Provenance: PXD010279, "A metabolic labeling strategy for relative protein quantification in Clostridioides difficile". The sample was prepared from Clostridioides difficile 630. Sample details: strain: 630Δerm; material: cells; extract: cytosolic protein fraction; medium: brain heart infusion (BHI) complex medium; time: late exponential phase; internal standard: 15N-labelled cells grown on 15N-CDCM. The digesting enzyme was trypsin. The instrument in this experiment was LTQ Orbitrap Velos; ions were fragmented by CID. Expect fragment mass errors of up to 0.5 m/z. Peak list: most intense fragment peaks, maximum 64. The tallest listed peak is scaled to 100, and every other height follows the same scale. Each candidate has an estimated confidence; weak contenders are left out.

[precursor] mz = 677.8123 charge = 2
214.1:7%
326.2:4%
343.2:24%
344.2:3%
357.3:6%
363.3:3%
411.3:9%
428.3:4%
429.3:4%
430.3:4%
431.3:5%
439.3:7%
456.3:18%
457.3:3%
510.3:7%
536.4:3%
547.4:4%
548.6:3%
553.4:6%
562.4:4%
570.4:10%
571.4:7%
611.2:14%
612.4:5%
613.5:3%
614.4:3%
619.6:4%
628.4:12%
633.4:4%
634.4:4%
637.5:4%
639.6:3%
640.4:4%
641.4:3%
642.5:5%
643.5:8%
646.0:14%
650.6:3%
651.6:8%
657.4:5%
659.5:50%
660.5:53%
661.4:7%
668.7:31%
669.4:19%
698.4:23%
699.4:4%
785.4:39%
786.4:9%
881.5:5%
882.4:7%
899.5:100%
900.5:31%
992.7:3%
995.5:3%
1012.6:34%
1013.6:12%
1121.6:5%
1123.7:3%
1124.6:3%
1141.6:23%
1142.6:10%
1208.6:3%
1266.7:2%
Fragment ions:
- 363.3: y3 +ESK
- 510.3: y4 +M(+15.99)
- 611.2: y5 +T
- 698.4: y6 +S
- 785.4: y7 +S
- 899.5: y8 +N
- 1012.6: y9 +I
- 1141.6: y10 +E
- 628.4: y11 2+ +N
- 214.1: b2 +VN
- 343.2: b3 +E
- 456.3: b4 +I
- 570.4: b5 +N
- 657.4: b6 +S
- 1121.6: b10
- 1208.6: b11 +S
- 881.5: y8-H2O
- 882.4: y8-NH3
- 995.5: y9-NH3
- 1123.7: y10-H2O
- 1124.6: y10-NH3
- 326.2: b3-NH3
- 439.3: b4-NH3
- 553.4: b5-NH3
- 640.4: b6-NH3
- 428.3: a4
- 668.7: prec-H2O 2+
- 457.3: b4 isotope
- 699.4: y6 isotope
- 786.4: y7 isotope
- 900.5: y8 isotope
- 1013.6: y9 isotope
- 1142.6: y10 isotope
Peptide: VNEINSSTM(+15.99)ESK
Confidence: high, 99%
Modified residues: oxidation on M9 | Calculated monoisotopic mass: 1353.6082 Da | Precursor mass error: +1.4 ppm | Share of listed intensity explained: 64% | Bond coverage: 11 of 11 | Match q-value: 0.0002 | Protein: Lipoprotein (CD630_26890, Q183C3) | Taxon: Clostridioides difficile | Precursor neutral mass: 1353.610 Da | Residues whose order the peaks leave open: none